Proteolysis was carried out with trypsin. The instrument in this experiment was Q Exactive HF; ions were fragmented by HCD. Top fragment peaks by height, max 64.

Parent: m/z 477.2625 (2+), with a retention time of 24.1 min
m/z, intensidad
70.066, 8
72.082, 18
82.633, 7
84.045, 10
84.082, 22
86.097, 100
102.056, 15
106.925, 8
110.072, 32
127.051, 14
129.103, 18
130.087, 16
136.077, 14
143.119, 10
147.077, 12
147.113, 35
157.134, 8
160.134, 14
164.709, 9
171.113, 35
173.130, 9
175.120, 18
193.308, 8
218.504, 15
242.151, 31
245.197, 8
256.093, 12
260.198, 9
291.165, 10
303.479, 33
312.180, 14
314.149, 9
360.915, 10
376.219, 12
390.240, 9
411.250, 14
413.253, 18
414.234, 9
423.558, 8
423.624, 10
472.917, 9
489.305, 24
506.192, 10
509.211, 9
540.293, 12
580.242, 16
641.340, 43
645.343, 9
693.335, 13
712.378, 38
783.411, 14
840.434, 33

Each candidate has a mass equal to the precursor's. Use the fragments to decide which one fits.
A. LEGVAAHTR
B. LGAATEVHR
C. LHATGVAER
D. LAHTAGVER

The answer is B.

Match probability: 0.99
Ions assigned: 86.097 is imm. L/I, 641.340 is y5, 712.378 is y6, 171.113 is b2, 840.434 is y8, 110.072 is imm. H, 242.151 is b3, 72.082 is imm. V, 175.120 is y1, 102.056 is imm. E, 411.250 is y3, 312.180 is y2, 783.411 is y7, 540.293 is y4, 143.119 is a2, 84.045 is imm. E-H2O, 414.234 is b5